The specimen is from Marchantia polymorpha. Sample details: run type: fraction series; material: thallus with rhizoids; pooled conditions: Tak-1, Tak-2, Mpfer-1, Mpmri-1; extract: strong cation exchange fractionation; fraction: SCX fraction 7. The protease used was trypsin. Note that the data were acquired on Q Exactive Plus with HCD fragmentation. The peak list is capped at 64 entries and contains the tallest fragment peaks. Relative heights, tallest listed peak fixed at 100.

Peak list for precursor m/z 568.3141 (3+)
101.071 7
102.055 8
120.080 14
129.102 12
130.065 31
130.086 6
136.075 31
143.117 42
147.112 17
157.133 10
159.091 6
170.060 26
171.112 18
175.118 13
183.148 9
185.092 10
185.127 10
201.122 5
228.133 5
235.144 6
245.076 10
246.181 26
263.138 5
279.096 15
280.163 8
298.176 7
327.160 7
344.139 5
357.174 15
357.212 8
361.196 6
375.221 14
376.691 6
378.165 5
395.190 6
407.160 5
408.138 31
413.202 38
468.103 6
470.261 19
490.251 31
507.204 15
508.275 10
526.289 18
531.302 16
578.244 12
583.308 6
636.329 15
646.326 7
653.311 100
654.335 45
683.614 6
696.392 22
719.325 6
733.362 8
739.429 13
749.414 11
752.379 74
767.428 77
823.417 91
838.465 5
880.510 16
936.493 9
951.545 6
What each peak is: E immonium 102.06 | y1-H2O 129.10 | y1-NH3 130.09 | Y immonium 136.08 | internal-LG-CO 143.12 | y1 147.11 | internal-AI-CO 157.13 | internal-LG 171.11 | a2 183.15 | internal-PS 185.09 | internal-AI 185.13 | internal-SI 201.12 | internal-VY-CO 235.14 | internal-DE 245.08 | y2 246.18 | internal-VY 263.14 | internal-YD 279.10 | b3-H2O 280.16 | b3 298.18 | y5 2+ 327.16 | internal-DLGA 357.17 | y3-H2O 357.21 | y3 375.22 | y6 2+ 376.69 | internal-VYD 378.17 | internal-YDE 408.14 | internal-PSID 413.20 | y4 490.25 | internal-VYDE 507.20 | b5-H2O 508.28 | b5 526.29 | internal-PSIDLG 583.31 | y5 653.31 | b7 696.39 | a8 739.43 | b8-H2O 749.41 | y6 752.38 | b8 767.43 | y7 823.42 | b9 880.51 | y8 936.49 | b10 951.55
Putative peptide: IPSIDLGAIAVYDEVK 0.98
Chemical formula: C78H127N17O25
Monoisotopic mass: 1701.9189 Da
Precursor neutral mass: 1701.920 Da